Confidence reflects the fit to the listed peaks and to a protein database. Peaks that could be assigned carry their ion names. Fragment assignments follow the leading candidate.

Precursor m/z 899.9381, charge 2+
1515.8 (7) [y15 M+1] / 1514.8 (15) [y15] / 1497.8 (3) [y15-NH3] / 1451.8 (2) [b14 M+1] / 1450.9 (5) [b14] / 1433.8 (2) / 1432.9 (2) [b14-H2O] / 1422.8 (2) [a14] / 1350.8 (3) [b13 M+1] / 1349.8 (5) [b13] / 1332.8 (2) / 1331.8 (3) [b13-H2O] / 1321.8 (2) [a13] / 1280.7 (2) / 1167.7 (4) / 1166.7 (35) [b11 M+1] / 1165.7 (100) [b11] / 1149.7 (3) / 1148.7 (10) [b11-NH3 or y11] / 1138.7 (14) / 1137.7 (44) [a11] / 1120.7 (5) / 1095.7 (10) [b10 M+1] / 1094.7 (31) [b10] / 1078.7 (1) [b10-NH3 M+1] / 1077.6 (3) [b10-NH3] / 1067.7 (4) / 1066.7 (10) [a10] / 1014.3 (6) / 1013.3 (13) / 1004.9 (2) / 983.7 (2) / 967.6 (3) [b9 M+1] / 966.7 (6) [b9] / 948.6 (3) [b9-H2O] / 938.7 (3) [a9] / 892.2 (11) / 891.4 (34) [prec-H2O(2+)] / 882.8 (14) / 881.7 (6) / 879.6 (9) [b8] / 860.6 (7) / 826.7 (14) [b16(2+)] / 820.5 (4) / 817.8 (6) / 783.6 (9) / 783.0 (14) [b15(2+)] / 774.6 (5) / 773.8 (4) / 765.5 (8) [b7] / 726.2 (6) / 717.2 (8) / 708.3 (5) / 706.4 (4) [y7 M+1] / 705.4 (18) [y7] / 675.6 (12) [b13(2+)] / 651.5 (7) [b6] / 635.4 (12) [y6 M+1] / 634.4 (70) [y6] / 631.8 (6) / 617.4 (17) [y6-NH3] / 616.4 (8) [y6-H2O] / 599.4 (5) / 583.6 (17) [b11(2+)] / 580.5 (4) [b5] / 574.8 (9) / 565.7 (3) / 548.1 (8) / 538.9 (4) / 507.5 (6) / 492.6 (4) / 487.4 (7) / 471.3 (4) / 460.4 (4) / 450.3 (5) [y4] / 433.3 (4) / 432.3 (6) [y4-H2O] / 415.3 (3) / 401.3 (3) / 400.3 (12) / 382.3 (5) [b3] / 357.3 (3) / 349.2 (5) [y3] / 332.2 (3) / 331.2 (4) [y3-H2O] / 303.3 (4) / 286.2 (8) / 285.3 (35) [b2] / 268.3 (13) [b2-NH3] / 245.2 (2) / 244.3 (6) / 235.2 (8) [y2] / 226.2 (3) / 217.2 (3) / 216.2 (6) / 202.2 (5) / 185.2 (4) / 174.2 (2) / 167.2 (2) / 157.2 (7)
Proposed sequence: RKPPTANNSQAPSTNSE [99%]
PTMs: none
Elemental formula: C72H119N25O29
Mass error: +0.6 ppm
Matched intensity: 69%
Backbone bonds with an ion: 13 of 16
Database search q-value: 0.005
From protein: Serine/threonine-protein kinase tousled-like 1 (TLK1, Q9UKI8)
Residues: 349-365
Organism: Homo sapiens
Precursor neutral mass: 1797.862 Da
Order not fixed by the main ion series: R1-K2, P4-T5, P12-S13

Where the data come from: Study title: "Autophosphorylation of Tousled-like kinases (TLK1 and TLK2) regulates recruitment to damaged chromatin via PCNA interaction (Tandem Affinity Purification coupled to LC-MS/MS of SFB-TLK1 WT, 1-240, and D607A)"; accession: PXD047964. The sample material stems from Homo sapiens. The proteins had been digested by trypsin. Spectra were acquired on Orbitrap Fusion Lumos. Fragment tolerance: 0.5 m/z.